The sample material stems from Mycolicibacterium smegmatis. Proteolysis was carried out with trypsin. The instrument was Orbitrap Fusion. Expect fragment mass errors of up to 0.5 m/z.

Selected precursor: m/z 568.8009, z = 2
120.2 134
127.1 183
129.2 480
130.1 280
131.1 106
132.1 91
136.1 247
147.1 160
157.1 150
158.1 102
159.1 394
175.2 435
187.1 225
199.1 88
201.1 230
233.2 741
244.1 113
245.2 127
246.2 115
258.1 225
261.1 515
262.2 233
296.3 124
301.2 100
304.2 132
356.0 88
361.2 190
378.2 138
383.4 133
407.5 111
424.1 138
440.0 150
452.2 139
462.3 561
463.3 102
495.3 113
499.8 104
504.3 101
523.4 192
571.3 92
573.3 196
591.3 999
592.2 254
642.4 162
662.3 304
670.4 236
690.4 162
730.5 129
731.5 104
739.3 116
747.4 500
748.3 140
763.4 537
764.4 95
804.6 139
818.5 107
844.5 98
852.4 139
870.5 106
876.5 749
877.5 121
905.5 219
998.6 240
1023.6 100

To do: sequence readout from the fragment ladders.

In neutral form, the 2+ precursor at m/z 568.8009 has a mass of 1135.587 Da.

Stepping through the y ions from the C-terminus, beginning from water plus a proton (19.018):
y1 175.2: +156.2 = R
y2 304.2: +129.0 = E
y4 504.3: +200.1 = possibly A + E, or L/I + S, or T + V
y5 591.3: +87.0 = S
y6 662.3: +71.0 = A
y7 763.4: +101.1 = T
y8 876.5: +113.1 = L/I
y9 1023.6: +147.1 = F
The last y ion falls 113.0 short of MH+, which corresponds to L/I

The steps fix LFLTAS{200.1}ER, where a mass stands for residues that they leave open. L = Leu or Ile.

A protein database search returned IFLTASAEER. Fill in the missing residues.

AE weighs 200.080, for the gap of 200.1.
The whole peptide comes to 1135.587 Da, against 1135.587 measured.

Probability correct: 99%
Annotation: 120.2 -> imm(F) | 157.1 -> y1-H2O | 175.2 -> y1 | 233.2 -> a2 | 261.1 -> b2 | 296.3 -> y5^2 | 304.2 -> y2 | 504.3 -> y4 | 573.3 -> y5-H2O | 591.3 -> y5 | 592.2 -> y5 iso1 | 662.3 -> y6 | 763.4 -> y7 | 764.4 -> y7 iso1 | 876.5 -> y8 | 877.5 -> y8 iso1 | 1023.6 -> y9